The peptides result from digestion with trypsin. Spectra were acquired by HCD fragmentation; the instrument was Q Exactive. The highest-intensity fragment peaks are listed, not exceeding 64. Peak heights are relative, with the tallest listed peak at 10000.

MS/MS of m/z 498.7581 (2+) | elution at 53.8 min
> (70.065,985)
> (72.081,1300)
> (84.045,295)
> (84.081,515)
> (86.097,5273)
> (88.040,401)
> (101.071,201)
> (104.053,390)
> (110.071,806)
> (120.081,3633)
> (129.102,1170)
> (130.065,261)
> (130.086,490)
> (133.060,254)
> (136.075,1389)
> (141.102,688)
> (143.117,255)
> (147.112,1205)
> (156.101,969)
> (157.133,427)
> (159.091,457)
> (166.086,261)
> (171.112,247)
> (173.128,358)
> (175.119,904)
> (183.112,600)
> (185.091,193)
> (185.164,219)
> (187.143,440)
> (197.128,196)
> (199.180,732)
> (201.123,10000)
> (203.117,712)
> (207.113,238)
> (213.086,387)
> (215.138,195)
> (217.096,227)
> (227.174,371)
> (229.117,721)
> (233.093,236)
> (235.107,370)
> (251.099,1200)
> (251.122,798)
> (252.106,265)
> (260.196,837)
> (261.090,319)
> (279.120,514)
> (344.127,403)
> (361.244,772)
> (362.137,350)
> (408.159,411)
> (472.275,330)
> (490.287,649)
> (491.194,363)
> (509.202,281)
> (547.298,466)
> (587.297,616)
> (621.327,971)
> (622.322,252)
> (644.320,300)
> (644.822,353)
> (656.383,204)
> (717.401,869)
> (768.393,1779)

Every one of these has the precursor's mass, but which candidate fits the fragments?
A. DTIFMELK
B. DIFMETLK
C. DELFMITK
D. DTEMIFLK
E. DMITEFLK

B, sequence DIFMETLK.

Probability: 0.99
Assigned peaks: y1 = 147.112 | y2 = 260.196 | y3 = 361.244 | y4 = 490.287 | y5 = 621.327 | y6 = 768.393 | b2 = 229.117 | y1-H2O = 129.102 | y1-NH3 = 130.086 | y4-H2O = 472.275 | a1 = 88.040 | a2 = 201.123 | int. TL-CO = 187.143 | int. TL-H2O = 197.128 | int. TL = 215.138 | int. ME-CO = 233.093 | int. ME = 261.090 | int. MET-H2O = 344.127 | int. MET = 362.137 | int. FME = 408.159 | int. FMET = 509.202 | imm(E-H2O) = 84.045 | imm(K-NH3) = 84.081 | imm(L/I) = 86.097 | imm(M) = 104.053 | imm(F) = 120.081